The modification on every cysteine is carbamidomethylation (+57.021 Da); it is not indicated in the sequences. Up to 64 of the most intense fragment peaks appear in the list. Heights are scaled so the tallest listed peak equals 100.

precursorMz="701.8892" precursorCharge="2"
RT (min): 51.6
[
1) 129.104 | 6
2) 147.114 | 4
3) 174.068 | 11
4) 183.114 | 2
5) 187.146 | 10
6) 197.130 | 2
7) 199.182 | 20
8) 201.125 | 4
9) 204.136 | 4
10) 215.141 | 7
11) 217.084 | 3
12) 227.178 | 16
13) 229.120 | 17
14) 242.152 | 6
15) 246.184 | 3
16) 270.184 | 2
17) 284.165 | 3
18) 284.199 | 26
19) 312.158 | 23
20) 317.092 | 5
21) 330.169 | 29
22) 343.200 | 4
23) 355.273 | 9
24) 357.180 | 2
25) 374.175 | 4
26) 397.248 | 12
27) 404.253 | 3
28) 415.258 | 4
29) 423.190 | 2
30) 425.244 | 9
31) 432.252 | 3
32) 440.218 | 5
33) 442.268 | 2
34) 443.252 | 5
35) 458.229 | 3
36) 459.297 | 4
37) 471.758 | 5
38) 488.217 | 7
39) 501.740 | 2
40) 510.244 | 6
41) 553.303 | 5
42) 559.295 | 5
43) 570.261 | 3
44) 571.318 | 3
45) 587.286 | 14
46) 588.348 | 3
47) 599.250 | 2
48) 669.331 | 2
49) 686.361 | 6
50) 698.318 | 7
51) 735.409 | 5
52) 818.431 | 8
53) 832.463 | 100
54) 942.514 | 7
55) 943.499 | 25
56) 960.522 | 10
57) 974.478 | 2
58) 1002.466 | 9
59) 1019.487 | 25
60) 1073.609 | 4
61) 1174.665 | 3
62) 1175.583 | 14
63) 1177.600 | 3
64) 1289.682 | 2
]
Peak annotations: {"y1 +K": 147.114, "y2 +V": 246.184, "y4 +NV": 459.297, "y6 +FE": 735.409, "y7 +P": 832.463, "y8 +Q": 960.522, "y9 +L": 1073.609, "y10 +T": 1174.665, "y11 +D": 1289.682, "b2 +LD": 229.120, "b3 +T": 330.169, "b4 +L": 443.252, "b5 +Q": 571.318, "y1-H2O": 129.104, "y4-NH3": 442.268, "y8-H2O": 942.514, "y8-NH3": 943.499, "y8-H2O++": 471.758, "b3-H2O": 312.158, "b4-H2O": 425.244, "b5-H2O": 553.303, "a2": 201.125, "a4": 415.258, "int TL-CO": 187.146, "int TL-H2O": 197.130, "int TL": 215.141, "int DT": 217.084, "int LQ": 242.152, "int TLQ": 343.200, "int PFE": 374.175, "int DTLQ": 458.229, "int PFEN": 488.217, "int PFENV": 587.286, "int PFENVV": 686.361}
Interpretation: LDTLQPFENVVK, probability 99%
Mods: none
Theoretical neutral mass: 1401.7504 Da
Mass error: +9.6 ppm
Matched intensity: 62%
Protein match: Retroviral-like aspartic protease 1 (ASPRV1, Q53RT3)
Residues: 233-244
Protein's organism: Homo sapiens
Residues the ladder does not order: F7-E8, N9-V10

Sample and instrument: The specimen is from Homo sapiens. Fragmentation mode: HCD.